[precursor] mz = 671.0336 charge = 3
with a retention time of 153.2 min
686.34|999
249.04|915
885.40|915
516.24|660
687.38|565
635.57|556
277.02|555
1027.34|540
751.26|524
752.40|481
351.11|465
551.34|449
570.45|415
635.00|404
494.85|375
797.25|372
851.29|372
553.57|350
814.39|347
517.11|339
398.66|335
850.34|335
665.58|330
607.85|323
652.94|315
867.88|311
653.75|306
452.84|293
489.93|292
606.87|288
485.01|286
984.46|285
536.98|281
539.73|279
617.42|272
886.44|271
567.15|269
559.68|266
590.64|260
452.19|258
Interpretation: EFPGPVTVAEVAQGIGAGLAK, 90%
Monoisotopic mass: 2010.0786 Da
Explained intensity: 39%
Cleavages seen: 6 of 20
Protein match: Threonine--tRNA ligase (thrS, Q0KBZ3)
Residues: 13-33
Protein's organism: Cupriavidus necator
Order not fixed by the main ion series: E1-F2, P3-E10, G14-I15, G16-K21
Identified fragments:
686.34: y8
249.04: a2
885.40: y10
516.24: y6
687.38: y8 isotope
277.02: b2
1027.34: b10
814.39: y9
867.88: y19^2+
984.46: y11
886.44: y10 isotope

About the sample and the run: Sample: Cupriavidus necator H16. Recorded for this sample: strain: H16 (ATCC 17699); material: cell pellet; medium: defined minimal medium DSM 55 modified. The digesting enzyme was trypsin. For these measurements the instrument was Orbitrap Fusion Lumos. MS2 resolution: low (0.5 m/z tolerance).